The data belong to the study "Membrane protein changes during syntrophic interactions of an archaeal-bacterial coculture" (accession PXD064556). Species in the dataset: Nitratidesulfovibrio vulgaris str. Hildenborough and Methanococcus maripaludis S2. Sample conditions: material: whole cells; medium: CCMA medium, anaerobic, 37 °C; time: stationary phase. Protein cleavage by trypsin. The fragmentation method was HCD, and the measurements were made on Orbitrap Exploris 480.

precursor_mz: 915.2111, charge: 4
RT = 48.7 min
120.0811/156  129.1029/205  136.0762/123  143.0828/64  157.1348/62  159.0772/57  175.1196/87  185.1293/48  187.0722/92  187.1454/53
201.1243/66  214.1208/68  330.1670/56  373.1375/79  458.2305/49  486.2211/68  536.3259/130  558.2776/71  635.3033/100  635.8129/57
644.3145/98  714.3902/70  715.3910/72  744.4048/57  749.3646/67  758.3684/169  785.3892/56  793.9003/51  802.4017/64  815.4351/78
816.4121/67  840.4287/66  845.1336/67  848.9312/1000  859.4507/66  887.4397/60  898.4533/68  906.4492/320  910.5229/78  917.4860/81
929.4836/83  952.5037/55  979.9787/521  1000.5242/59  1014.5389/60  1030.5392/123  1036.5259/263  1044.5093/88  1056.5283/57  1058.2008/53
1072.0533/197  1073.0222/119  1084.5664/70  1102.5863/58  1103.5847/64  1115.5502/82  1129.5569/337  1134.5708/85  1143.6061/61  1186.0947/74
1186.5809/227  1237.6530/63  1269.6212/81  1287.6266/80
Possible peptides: {"ADADISSRIDAATLDALFDPSYYLRHEDTIFR": "confident"}
Monoisotopic mass: 3656.7747 Da | Error: +11.1 ppm | Protein: Adenylosuccinate lyase (purB, Q727B3) | Residues whose order the peaks leave open: A1-D2, A3-D4, S6-I9, P20-D28, T29-F31
Peak assignments:
immonium F: 120.0811
immonium Y: 136.0762
internal-AA: 143.0828
internal-AL-CO: 157.1348
a2: 159.0772
y1: 175.1196
internal-AL: 185.1293
b2: 187.0722
internal-IS: 201.1243
internal-TLD: 330.1670
b4: 373.1375
a5: 458.2305
b5: 486.2211
y4: 536.3259
b11²⁺: 558.2776
b13-H2O²⁺: 635.3033
b13-NH3²⁺: 635.8129
b13²⁺: 644.3145
b15-H2O²⁺: 749.3646
b15²⁺: 758.3684
b16-NH3²⁺: 785.3892
b16²⁺: 793.9003
y13-NH3²⁺: 840.4287
y13²⁺: 848.9312
y14²⁺: 906.4492
b9: 929.4836
y15²⁺: 979.9787
y16²⁺: 1036.5259
b10: 1044.5093
y8-NH3: 1056.5283
y27³⁺: 1058.2008
y17²⁺: 1072.0533
b11: 1115.5502
y18²⁺: 1129.5569
y19²⁺: 1186.0947
b12: 1186.5809
b13-H2O: 1269.6212
b13: 1287.6266